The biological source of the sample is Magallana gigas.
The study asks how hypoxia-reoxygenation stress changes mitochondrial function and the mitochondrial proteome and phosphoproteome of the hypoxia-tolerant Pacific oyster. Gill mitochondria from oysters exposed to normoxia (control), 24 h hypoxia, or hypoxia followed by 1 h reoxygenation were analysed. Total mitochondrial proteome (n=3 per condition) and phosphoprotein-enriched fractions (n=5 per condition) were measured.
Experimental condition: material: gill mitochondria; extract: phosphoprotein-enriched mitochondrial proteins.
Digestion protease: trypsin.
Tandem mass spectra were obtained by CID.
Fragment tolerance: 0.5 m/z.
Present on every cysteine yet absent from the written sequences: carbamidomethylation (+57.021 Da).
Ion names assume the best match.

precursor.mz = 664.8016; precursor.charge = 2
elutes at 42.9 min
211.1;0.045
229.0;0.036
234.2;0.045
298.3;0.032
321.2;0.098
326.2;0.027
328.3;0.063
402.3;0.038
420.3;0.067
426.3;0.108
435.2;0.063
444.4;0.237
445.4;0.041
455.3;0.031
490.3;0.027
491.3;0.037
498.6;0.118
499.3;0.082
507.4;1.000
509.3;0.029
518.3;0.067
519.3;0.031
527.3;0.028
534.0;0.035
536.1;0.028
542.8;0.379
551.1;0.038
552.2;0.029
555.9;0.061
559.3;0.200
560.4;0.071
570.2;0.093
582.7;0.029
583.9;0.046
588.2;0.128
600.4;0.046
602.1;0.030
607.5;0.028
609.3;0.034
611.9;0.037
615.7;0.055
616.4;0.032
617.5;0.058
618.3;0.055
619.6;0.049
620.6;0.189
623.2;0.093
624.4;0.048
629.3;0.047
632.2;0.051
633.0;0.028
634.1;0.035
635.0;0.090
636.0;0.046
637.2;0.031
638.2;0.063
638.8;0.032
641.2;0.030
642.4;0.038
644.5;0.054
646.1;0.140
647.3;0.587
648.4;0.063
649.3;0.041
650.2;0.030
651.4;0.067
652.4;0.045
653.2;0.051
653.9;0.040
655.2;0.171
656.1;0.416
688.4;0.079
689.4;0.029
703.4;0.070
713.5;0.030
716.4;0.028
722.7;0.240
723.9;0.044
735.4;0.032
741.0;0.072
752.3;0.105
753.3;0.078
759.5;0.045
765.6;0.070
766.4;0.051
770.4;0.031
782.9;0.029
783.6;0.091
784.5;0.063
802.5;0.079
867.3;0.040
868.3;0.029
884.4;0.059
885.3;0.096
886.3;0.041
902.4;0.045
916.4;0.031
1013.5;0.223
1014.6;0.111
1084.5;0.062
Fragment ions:
ion	m/z
y9++	507.4
prec-H2O++	656.1
y10++	542.8
y4+	444.4
y9+	1013.5
y5+	559.3
y9+ M+1	1014.6
y4-H2O+	426.3
b7-H2O+	752.3
b8+	885.3
b6-H2O+	623.2
a5+	499.3
y7+	802.5
y6+	688.4
y5+ M+1	560.4
y10+	1084.5
b6-H2O+ M+1	624.4
y2+	234.2
b8+ M+1	886.3
y4+ M+1	445.4
b8-H2O+	867.3
b7+	770.4
y8+	916.4
b6+	641.2
y6+ M+1	689.4
b5+	527.3
Leading candidate: EDAPNNEDPLSK
Probability: 99%
Other contenders: none in contention
Mods: none | Formula: C54H85N15O24 | Monoisotopic mass: 1327.5892 Da | Error: -0.4 ppm | Bond coverage: 8 of 11 | Residues whose order the peaks leave open: E1-D2, P9-L10, S11-K12